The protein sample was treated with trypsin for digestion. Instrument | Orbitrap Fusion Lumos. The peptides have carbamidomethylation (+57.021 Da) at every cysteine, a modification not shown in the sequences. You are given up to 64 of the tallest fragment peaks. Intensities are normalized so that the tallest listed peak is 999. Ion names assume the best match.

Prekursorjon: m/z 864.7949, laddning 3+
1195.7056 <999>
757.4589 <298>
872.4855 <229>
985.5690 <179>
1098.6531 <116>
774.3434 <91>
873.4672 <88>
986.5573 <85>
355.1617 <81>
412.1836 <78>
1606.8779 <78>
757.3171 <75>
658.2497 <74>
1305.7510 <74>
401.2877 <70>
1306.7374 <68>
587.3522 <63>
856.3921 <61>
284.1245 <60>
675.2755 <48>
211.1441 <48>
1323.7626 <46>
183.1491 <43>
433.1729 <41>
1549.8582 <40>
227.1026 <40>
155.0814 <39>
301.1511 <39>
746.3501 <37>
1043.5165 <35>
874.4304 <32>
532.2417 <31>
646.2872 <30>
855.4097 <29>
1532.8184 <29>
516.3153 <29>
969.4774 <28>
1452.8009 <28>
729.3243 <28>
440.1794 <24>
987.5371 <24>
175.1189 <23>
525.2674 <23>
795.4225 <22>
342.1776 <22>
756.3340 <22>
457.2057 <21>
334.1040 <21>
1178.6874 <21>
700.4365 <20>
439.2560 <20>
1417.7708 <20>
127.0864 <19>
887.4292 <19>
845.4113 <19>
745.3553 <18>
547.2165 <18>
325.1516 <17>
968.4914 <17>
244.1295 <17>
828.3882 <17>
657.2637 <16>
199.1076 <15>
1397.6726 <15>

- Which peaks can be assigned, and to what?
  y1 = 175.1189, y3 = 401.2877, y4 = 516.3153, y5 = 587.3522, y6 = 700.4365, y7 = 757.4589, y8 = 872.4855, y9 = 985.5690, y10 = 1098.6531, y11 = 1195.7056, y12 = 1323.7626, y13 = 1452.8009, y14 = 1549.8582, y15 = 1606.8779, b3 = 342.1776, b4 = 457.2057, b5 = 675.2755, b6 = 774.3434, b9 = 1043.5165, b12 = 1397.6726, y11-NH3 = 1178.6874, y12-H2O = 1305.7510, y12-NH3 = 1306.7374, b3-NH3 = 325.1516, b4-NH3 = 440.1794, b5-H2O = 657.2637, b5-NH3 = 658.2497, b6-H2O = 756.3340, b6-NH3 = 757.3171, b7-NH3 = 856.3921, b8-H2O = 968.4914, b8-NH3 = 969.4774, a6 = 746.3501, internal GP-CO = 127.0864, internal GP = 155.0814, internal PL-CO = 183.1491, internal PE-CO = 199.1076, internal PL = 211.1441, internal PE = 227.1026, internal GPE = 284.1245, internal DW(+31.99) = 334.1040, internal PEQ = 355.1617, internal GPEQ = 412.1836, internal VDW(+31.99) = 433.1729, internal PLID = 439.2560, internal VDW(+31.99)V = 532.2417, internal NVDW(+31.99) = 547.2165

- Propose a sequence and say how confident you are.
  QNVDW(+31.99)VVIGPEQPLIDGLADILR
Conf.: 90%

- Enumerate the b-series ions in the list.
  b3, b4, b5, b6, b9 and b12.